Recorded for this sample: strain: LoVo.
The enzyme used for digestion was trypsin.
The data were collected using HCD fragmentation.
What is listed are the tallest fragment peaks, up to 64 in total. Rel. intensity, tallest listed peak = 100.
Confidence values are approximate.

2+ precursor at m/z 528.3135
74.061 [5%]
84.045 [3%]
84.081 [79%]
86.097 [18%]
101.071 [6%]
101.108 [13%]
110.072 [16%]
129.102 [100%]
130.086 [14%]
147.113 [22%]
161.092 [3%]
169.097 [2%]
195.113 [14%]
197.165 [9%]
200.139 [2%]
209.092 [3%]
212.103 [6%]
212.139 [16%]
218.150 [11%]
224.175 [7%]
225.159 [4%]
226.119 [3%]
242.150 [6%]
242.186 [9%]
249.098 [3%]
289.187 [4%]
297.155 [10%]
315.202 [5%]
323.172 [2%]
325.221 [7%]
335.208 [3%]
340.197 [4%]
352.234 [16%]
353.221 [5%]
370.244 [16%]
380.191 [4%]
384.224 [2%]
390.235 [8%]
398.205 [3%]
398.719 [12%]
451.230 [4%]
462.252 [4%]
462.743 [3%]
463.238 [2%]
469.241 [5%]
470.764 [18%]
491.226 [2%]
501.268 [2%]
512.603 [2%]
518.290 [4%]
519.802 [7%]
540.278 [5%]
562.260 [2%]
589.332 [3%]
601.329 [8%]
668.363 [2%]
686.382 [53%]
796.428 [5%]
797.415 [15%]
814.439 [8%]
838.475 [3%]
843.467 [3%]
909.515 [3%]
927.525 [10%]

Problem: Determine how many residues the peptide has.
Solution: It has 10 residues.

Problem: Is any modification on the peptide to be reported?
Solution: No, none to report.

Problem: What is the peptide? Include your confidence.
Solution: KLQPAQTAAK - secure

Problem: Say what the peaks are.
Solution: immonium T = 74.061, immonium Q-NH3 = 84.045, immonium K-NH3 = 84.081, immonium L/I = 86.097, immonium Q = 101.071, a1 = 101.108, y1-H2O = 129.102, y1-NH3 = 130.086, y1 = 147.113, internal PA = 169.097, y2-H2O = 200.139, y2 = 218.150, b2-H2O = 224.175, b2-NH3 = 225.159, internal QP = 226.119, internal LQ = 242.150, b2 = 242.186, y3 = 289.187, internal QPA = 297.155, b3-H2O = 352.234, b3-NH3 = 353.221, b3 = 370.244, b7^2 = 384.224, y4 = 390.235, internal PAQT = 398.205, y8-H2O^2 = 398.719, internal PAQTA = 469.241, y5-NH3 = 501.268, y5 = 518.290, precursor-NH3^2 = 519.802, internal PAQTAA = 540.278, y6 = 589.332, y7 = 686.382, y8-H2O = 796.428, y8-NH3 = 797.415, y8 = 814.439, b8 = 838.475, b9 = 909.515, y9 = 927.525

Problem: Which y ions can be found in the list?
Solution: y1, y2, y3, y4, y5, y6, y7, y8 and y9.

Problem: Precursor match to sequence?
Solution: Theoretical m/z 528.3140; mass error -1.0 ppm.